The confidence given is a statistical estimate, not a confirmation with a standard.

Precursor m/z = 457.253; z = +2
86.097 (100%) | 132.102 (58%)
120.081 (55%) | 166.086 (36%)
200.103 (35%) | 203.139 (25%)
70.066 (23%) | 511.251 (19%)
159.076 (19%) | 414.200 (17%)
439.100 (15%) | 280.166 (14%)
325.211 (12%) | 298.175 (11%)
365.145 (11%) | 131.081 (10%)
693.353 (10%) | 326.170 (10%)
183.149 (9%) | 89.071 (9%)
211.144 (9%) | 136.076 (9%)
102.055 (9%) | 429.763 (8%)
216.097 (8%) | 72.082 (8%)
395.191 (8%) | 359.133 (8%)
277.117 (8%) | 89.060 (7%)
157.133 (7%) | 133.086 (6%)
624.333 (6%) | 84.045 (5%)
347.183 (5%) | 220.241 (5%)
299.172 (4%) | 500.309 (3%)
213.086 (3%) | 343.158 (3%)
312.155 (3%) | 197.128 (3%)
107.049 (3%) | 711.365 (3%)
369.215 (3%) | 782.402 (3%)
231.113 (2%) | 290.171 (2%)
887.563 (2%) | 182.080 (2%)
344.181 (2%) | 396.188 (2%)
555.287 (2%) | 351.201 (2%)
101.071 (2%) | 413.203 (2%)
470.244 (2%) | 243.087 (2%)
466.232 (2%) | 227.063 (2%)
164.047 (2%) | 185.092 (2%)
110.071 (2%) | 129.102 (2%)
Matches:
  AQVDPLSAL | confident
Modified residues: none; Calculated monoisotopic mass: 912.4916 Da; Intensity explained: 62%; Cleavages seen: 7 of 8; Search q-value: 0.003; Taxon: Homo sapiens; Measured neutral mass: 912.491 Da
Annotation:
| m/z | ion |
|---|---|
| 86.097 | L/I immonium |
| 132.102 | y1 |
| 200.103 | b2 |
| 203.139 | y2 |
| 70.066 | P immonium |
| 511.251 | b5 |
| 159.076 | int. SA |
| 414.200 | b4 |
| 280.166 | int. PLS-18 |
| 298.175 | int. PLS |
| 131.081 | int. SA-28 |
| 693.353 | b7-18 |
| 326.170 | int. DPL |
| 183.149 | int. PL-28 |
| 211.144 | int. PL |
| 72.082 | V immonium |
| 624.333 | b6 |
| 84.045 | Q-17 immonium |
| 299.172 | b3 |
| 500.309 | y5 |
| 213.086 | int. DP |
| 343.158 | int. QVD |
| 312.155 | int. VDP |
| 711.365 | b7 |
| 369.215 | int. PLSA |
| 782.402 | b8 |
| 290.171 | y3 |
| 396.188 | b4-18 |
| 101.071 | Q immonium |
| 413.203 | int. DPLS |
| 185.092 | int. DP-28 |

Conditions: Sampled organism(s): Homo sapiens. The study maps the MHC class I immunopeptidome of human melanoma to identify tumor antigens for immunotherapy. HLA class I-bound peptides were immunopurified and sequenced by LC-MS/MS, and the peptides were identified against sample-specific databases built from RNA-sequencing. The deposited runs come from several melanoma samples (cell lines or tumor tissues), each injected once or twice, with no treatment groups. The sample: extract: MHC class I immunoprecipitated peptides. Undigested sample; no protease applied. Mass spectrometer used: orbitrap.